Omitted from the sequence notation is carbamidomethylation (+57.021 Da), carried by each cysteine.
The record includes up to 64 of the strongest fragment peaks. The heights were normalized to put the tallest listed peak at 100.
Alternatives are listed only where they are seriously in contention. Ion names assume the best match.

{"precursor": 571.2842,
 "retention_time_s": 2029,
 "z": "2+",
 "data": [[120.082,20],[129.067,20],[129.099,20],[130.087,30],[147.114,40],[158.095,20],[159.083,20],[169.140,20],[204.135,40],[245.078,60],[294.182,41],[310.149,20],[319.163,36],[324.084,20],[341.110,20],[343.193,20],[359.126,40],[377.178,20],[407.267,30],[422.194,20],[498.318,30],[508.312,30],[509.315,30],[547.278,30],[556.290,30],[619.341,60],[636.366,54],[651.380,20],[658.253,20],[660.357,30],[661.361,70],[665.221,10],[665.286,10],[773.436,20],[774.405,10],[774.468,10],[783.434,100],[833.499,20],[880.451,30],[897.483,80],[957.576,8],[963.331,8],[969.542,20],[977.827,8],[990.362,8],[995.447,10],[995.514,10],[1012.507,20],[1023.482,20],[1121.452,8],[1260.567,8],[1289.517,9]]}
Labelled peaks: none made
Putative peptide: no confident match
Measured neutral mass: 1140.554 Da

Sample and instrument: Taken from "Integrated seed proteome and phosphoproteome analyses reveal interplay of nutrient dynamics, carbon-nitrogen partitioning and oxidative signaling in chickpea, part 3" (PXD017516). The analysed material came from Cicer arietinum. Recorded for this sample: material: seed; extract: TiO2 phosphopeptide enrichment. enzyme=trypsin. The data come from TripleTOF 6600.